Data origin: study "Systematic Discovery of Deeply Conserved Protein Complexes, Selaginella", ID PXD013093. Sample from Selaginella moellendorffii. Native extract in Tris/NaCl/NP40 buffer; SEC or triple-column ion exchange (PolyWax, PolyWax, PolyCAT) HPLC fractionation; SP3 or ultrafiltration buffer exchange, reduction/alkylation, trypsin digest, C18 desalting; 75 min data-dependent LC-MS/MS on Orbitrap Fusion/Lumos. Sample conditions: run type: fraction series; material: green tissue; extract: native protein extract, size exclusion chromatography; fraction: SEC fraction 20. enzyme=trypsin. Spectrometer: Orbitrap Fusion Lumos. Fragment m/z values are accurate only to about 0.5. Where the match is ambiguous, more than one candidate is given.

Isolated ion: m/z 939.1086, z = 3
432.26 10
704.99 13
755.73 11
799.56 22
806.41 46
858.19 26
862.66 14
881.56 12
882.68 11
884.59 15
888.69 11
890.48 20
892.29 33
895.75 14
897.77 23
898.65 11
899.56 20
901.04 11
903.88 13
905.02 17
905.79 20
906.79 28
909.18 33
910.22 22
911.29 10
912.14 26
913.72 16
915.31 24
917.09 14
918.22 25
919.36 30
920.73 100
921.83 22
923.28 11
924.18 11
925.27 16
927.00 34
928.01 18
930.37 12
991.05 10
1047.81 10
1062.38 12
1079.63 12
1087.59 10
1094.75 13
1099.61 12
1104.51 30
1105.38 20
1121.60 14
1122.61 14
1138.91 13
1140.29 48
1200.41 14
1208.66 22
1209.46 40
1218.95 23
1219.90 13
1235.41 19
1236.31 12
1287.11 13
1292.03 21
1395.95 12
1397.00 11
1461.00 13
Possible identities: {"AATGVHADAYESSEAHPQTSTVEEISK": "strong"}
Mods: none
Precursor error: +3.4 ppm
Backbone bonds with an ion: 9 of 26
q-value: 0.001
Stretches of unproven order: A1-V5, A7-Y10, E11-H16, S20-E24, S26-K27
Ions assigned:
704.99  b21 3+ or y13-H2O 2+
799.56  b16 2+
806.41  y22 3+
892.29  y8
912.14  b18 2+
930.37  y17 2+
1104.51  y20 2+ or y10-NH3
1121.60  y10
1140.29  y21 2+
1208.66  y22 2+
1235.41  b24 2+
1292.03  b25 2+